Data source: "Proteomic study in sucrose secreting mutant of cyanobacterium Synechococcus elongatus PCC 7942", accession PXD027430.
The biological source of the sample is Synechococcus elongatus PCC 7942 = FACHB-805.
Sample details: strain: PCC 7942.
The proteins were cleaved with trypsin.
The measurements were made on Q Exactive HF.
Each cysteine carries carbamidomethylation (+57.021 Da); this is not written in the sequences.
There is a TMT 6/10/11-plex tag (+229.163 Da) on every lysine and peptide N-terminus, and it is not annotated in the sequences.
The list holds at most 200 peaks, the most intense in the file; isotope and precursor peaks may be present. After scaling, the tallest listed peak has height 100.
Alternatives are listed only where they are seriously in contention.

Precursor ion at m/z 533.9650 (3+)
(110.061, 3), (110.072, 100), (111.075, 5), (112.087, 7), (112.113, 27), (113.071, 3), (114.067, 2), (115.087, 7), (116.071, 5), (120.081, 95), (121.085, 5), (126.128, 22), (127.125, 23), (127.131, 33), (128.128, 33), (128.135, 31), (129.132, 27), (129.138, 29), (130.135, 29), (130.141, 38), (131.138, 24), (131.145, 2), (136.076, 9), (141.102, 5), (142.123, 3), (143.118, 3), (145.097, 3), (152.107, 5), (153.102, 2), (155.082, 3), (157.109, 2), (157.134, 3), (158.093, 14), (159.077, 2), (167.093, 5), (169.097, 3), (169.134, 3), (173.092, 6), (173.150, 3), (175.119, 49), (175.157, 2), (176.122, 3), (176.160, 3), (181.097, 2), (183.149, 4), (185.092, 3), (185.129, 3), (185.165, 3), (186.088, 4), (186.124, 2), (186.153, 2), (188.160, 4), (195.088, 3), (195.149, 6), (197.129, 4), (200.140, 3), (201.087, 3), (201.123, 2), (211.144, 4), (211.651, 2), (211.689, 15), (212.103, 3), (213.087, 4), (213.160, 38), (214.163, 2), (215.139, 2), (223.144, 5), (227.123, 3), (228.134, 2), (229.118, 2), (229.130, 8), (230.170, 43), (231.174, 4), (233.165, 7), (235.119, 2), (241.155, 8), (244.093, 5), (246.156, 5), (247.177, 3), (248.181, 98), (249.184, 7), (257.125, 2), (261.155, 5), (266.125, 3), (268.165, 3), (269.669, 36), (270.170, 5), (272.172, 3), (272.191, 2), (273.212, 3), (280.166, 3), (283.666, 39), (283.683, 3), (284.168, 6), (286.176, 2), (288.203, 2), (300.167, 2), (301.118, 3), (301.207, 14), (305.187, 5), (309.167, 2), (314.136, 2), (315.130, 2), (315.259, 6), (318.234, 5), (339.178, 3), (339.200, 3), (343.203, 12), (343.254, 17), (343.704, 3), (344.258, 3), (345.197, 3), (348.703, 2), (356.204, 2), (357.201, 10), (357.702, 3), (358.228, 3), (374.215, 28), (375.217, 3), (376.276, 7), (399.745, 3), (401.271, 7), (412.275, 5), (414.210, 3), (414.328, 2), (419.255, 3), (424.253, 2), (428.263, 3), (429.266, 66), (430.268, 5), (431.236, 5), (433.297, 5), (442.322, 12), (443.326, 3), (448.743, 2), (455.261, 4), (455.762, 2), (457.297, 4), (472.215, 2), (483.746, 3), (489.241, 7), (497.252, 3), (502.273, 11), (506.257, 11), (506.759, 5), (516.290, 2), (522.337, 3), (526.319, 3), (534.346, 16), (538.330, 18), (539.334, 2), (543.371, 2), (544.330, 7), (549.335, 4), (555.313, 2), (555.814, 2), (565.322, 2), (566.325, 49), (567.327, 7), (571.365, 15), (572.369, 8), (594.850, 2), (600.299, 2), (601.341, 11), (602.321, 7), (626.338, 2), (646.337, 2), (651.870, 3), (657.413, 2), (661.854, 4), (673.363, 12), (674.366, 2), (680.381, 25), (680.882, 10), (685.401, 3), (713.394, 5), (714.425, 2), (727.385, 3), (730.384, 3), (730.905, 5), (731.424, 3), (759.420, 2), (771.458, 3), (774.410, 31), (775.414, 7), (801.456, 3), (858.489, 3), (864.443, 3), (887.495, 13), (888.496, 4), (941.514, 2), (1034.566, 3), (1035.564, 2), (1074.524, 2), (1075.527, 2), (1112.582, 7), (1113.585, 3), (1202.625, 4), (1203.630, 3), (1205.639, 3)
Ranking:
1. AQHFITAIDQAR, high
Molecular formula: C68[13C]4H115N20[15N]O20; Precursor mass error: -0.0 ppm; Explained intensity: 58%; Bond coverage: 11 of 11; Neutral mass: 1598.873 Da
Peak labels:
110.072: H immonium
111.075: H immonium iso1
112.087: R-17 immonium
120.081: F immonium
121.085: F immonium iso1
126.128: reporter
127.125: reporter
127.131: reporter
128.128: reporter
128.135: reporter
129.132: reporter
129.138: reporter
130.135: reporter
130.141: reporter
131.138: reporter
131.145: reporter
145.097: internal TA-28
155.082: internal TA-18
157.109: y1-18
157.134: internal AI-28
158.093: y1-17
173.092: internal TA
175.119: y1
176.122: y1 iso1
185.129: internal AI
197.129: internal IT-18
201.123: internal ID-28
215.139: internal IT
229.118: internal ID
229.130: y2-17
230.170: cleaved tag
231.174: cleaved tag iso1
244.093: internal DQ
246.156: y2
266.125: internal QH
268.165: internal ITA-18
273.212: a1
283.666: b3^2+
284.168: b3^2+ iso1
286.176: internal ITA
301.207: b1
315.130: internal DQA
356.204: y3-18
357.201: b4^2+
357.702: b4^2+ iso1
374.215: y3
375.217: y3 iso1
401.271: a2
429.266: b2
430.268: b2 iso1
455.261: b6-18^2+
455.762: b6-18^2+ iso1
472.215: y4-17
489.241: y4
538.330: a3
539.334: a3 iso1
566.325: b3
567.327: b3 iso1
602.321: y5
673.363: y6
674.366: y6 iso1
685.401: a4
713.394: b4
774.410: y7
775.414: y7 iso1
887.495: y8
888.496: y8 iso1
1034.566: y9
1035.564: y9 iso1